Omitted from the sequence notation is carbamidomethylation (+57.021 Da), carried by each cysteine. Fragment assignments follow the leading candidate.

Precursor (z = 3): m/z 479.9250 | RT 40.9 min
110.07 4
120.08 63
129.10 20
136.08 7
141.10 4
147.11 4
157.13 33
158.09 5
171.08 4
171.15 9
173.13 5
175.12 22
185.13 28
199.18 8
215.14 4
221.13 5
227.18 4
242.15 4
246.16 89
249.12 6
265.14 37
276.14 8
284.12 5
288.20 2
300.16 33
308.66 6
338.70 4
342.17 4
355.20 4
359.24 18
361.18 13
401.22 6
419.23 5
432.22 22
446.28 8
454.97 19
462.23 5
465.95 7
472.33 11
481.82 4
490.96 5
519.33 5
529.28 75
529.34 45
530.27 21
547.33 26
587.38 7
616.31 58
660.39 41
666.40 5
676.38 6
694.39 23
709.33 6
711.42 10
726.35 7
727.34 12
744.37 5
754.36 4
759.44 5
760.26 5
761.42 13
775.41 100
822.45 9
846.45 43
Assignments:
ion	m/z
y1 +R	175.12
y2 +A	246.16
y3 +D	361.18
y4 +A	432.22
y5 +P	529.28
y5(2+)	265.14
y6 +S	616.31
y6(2+)	308.66
y7 +Q	744.37
b5	547.33
b6 +F	694.39
b7 +Q	822.45
y1-NH3	158.09
y7-H2O	726.35
y7-NH3	727.34
b6-H2O	676.38
b6-H2O(2+)	338.70
a5	519.33
a6	666.40
int. LT	215.14
int. TF-CO	221.13
int. TF	249.12
int. FQ	276.14
int. PAD	284.12
int. FGLT	419.23
imm(F)	120.08
Peptide candidates:
- KFGLTFQSPADAR: 0.99
Molecular formula: C65H100N18O19; Monoisotopic mass: 1436.7412 Da; Error: +8.3 ppm; Matched intensity: 48%; Observed mass: 1436.753 Da

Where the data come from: Sample: Homo sapiens. Protease: trypsin. MS2 fragmentation method: HCD.